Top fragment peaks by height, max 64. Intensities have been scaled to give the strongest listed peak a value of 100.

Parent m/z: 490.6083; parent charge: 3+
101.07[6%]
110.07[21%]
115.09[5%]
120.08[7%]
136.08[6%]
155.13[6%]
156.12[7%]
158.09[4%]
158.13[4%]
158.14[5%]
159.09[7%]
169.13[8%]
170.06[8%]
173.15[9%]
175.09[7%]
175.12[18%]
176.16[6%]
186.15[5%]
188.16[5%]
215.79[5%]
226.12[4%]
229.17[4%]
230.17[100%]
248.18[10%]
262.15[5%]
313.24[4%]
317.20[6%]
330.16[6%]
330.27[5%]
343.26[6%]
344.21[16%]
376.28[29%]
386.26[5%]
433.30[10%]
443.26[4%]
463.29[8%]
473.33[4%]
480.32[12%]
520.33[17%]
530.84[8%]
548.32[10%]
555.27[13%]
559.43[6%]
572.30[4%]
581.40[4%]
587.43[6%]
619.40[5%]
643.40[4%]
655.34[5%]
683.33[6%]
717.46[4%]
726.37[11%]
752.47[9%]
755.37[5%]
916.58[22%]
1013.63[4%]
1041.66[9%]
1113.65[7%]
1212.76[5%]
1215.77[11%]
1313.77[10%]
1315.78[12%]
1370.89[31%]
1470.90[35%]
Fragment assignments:
y1 +K[TMT6plex]: 376.28
y2 +G: 433.30
y3 +S: 520.33
y4 +V: 619.40
b2 +[Acetyl]-MR: 330.16
b4 +PQ: 555.27
b5 +Q: 683.33
a5: 655.34
Imm-Q: 101.07
cleaved tag: 230.17
Leading candidate: [Acetyl]-MRPQQAPVSGK[TMT6plex]
ID confidence: fairly high
Mods: acetylation on the N-terminus and a TMT 6/10/11-plex tag on K11
Formula: C60[13C]4H109N18[15N]O18S
Calculated monoisotopic mass: 1468.8023 Da
Matched intensity: 30%
Bonds covered: 7 of 10
Source protein: Golgin subfamily A member 7 (GOLGA7, Q7Z5G4)
Protein positions: 1-11
Measured neutral mass: 1468.803 Da
Stretches of unproven order: M1-R2, P3-Q4, A6-P7

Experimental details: Source species: Homo sapiens. Experimental condition: strain: iPSC line with NKX2-1 GFP and SFTPC tdTomato reporters; material: iPSC-derived alveolar epithelial type 2 cells; genotype: doxycycline-inducible KRAS G12D in AAVS1; extract: whole proteome; tmt mix: doxycycline vs vehicle. Enzyme used for proteolysis: trypsin. MS instrument: Q Exactive HF-X. Multiply charged fragments may be listed at their singly charged m/z, since the data were charge-deconvoluted.